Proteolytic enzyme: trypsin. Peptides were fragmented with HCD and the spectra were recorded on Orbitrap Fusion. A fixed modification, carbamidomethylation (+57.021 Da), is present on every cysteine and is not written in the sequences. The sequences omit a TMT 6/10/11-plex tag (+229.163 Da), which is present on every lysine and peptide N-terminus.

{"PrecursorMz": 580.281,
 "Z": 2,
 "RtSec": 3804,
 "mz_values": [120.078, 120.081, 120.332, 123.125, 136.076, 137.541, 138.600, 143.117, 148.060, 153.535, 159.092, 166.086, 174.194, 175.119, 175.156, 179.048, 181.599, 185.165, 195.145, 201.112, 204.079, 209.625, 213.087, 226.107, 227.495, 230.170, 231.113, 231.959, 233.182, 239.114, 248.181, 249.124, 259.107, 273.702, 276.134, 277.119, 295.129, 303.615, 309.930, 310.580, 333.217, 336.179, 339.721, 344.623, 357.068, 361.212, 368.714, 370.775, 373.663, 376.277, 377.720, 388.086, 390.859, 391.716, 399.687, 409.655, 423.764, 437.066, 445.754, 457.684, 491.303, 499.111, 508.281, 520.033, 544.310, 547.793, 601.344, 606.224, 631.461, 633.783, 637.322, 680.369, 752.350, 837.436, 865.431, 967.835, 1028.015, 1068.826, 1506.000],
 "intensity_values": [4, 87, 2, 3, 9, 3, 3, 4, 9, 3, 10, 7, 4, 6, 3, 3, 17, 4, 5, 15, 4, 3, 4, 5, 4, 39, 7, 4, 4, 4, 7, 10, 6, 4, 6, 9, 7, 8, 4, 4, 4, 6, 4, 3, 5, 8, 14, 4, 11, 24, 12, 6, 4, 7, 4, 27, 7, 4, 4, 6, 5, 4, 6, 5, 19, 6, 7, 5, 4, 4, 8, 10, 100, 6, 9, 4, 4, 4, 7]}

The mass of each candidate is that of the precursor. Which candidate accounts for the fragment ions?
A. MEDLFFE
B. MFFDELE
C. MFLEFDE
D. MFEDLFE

Candidate D, MFEDLFE. Ion types: b and y; matched: 4 for A, 3 for B, 3 for C and 7 for D.

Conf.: highly likely
Explained peaks: 752.350 [b4], 120.081 [imm(F)], 230.170 [tag ion], 148.060 [y1], 865.431 [b5], 277.119 [y2-H2O], 361.212 [b1], 637.322 [b3], 295.129 [y2], 508.281 [b2], 837.436 [a5], 333.217 [a1]